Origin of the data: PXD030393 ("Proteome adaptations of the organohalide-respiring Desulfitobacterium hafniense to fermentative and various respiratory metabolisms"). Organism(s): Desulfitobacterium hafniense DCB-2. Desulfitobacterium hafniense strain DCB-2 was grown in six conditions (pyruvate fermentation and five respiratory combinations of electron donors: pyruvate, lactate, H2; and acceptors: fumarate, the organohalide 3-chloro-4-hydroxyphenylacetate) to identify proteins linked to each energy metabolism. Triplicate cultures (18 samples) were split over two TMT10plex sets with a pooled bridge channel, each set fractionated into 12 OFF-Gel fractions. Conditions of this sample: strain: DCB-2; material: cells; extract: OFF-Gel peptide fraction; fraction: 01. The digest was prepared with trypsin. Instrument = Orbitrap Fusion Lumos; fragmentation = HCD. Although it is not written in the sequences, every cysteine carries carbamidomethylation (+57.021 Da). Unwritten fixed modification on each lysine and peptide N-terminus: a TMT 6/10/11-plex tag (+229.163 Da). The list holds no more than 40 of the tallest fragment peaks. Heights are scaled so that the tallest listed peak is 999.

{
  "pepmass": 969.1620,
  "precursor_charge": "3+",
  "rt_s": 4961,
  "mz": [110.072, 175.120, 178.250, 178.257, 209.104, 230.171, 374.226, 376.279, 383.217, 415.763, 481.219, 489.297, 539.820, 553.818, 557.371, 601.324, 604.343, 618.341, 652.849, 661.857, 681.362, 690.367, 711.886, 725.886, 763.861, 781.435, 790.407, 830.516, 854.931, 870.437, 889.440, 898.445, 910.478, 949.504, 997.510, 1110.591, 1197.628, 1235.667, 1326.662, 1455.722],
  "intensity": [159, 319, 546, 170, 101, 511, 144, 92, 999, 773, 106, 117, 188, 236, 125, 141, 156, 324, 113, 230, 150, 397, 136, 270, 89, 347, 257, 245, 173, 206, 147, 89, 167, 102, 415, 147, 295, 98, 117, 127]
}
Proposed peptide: KQDFEESGAEESLSEGLIDHAR 0.99
Modified residues: only the fixed ones
Theoretical neutral mass: 2904.4507 Da
Error: +4.6 ppm
Explained intensity: 78%
Bonds covered: 15 of 21
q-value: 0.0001
Taxon: Desulfitobacterium hafniense
Precursor neutral mass: 2904.464 Da
Order taken from the database: K1-D3, G16-D19, H20-A21
Interpreted peaks: 110.072 (imm(H)) | 175.120 (y1) | 209.104 (int(HA)) | 230.171 (whole tag) | 383.217 (y3) | 415.763 (b3^2) | 481.219 (y4-NH3) | 489.297 (b4^2) | 553.818 (b5^2) | 618.341 (b6^2) | 652.849 (b7-H2O^2) | 661.857 (b7^2) | 681.362 (b8-H2O^2) | 690.367 (b8^2) | 725.886 (b9^2) | 781.435 (y7) | 790.407 (b10^2) | 830.516 (b3) | 854.931 (b11^2) | 889.440 (b12-H2O^2) | 898.445 (b12^2) | 910.478 (y8) | 997.510 (y9) | 1110.591 (y10) | 1197.628 (y11) | 1235.667 (b6) | 1326.662 (y12) | 1455.722 (y13)